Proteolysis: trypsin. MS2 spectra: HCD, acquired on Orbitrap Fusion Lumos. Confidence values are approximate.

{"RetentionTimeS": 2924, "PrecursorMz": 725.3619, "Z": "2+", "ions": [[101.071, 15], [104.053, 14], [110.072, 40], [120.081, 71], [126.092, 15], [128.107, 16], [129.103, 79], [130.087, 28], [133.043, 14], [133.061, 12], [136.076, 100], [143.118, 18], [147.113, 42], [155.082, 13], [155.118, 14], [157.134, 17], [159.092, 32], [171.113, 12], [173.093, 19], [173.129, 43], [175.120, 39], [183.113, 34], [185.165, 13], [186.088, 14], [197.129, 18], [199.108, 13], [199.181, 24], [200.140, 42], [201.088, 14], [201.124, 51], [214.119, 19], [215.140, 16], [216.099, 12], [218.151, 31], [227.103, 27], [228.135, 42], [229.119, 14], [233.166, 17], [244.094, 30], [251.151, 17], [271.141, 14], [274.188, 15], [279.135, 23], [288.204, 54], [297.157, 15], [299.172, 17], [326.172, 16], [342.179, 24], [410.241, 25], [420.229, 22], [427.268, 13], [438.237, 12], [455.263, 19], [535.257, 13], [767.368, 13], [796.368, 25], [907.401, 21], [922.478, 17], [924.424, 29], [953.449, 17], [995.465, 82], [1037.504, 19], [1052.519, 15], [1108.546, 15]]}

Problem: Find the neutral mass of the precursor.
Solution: Computed: 1448.709 Da. Method: (m/z − 1.00728) × 2.

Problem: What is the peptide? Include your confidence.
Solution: AGVNLAQNFDAMAK
Reliability: firm, 99%

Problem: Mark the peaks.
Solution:
- 995.47: y9
- 129.10: y1-H2O
- 120.08: F immonium
- 201.12: y2-NH3
- 200.14: a3
- 228.14: b3
- 147.11: y1
- 218.15: y2
- 924.42: y8
- 130.09: y1-NH3
- 796.37: y7
- 342.18: b4
- 420.23: y4
- 907.40: y8-NH3
- 455.26: b5
- 299.17: int. NLA
- 1108.55: y10
- 101.07: a2
- 271.14: int. GVN
- 104.05: M immonium
- 535.26: y5
- 427.27: a5
- 438.24: b5-NH3